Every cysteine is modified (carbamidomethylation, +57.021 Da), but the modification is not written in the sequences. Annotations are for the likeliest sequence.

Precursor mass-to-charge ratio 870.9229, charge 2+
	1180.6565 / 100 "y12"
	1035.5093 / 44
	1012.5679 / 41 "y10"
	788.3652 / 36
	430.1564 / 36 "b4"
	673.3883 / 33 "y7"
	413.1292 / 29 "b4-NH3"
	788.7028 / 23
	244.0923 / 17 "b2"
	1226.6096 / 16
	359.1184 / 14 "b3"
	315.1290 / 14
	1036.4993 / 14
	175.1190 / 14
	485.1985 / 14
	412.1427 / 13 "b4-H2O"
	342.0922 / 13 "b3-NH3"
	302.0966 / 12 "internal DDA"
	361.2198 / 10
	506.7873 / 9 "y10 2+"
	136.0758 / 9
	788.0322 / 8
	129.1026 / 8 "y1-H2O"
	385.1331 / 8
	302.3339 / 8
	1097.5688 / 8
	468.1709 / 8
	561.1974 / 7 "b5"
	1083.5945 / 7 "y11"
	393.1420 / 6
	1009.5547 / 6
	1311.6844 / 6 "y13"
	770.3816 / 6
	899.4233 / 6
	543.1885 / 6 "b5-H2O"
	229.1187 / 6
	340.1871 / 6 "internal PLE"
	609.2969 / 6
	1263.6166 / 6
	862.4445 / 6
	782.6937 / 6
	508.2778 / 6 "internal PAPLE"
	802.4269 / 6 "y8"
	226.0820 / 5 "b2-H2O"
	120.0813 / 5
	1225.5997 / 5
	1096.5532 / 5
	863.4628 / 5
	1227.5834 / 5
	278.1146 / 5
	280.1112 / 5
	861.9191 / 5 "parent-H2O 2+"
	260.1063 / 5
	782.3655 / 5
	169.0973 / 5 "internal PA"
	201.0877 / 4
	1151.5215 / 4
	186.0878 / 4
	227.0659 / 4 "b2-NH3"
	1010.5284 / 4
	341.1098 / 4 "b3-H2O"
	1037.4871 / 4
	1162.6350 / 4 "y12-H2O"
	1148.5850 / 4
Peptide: QDDAMPAPLEPLSSAAK (highly likely)
Chemical formula: C74H121N19O27S
Theoretical neutral mass: 1739.8400 Da
Precursor error: -5.0 ppm
Bonds covered: 8 of 16
Precursor neutral mass: 1739.831 Da
Probable co-eluting peptide: AENYDIPTIDYAEAR (2+), giving y1 175.1190, b2 201.0877, b3 315.1290, y5 609.2969, y9 1035.5093, y11 1263.6166

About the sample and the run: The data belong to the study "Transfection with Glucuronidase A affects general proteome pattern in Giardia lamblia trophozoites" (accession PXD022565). Biological source: Giardia duodenalis assemblage B. Experimental condition: strain: WBC6; material: trophozoites; genotype: wild type (untransfected); medium: modified TYI-S-33. Proteolysis: trypsin. Instrument used: Q Exactive HF. Fragmentation used: HCD.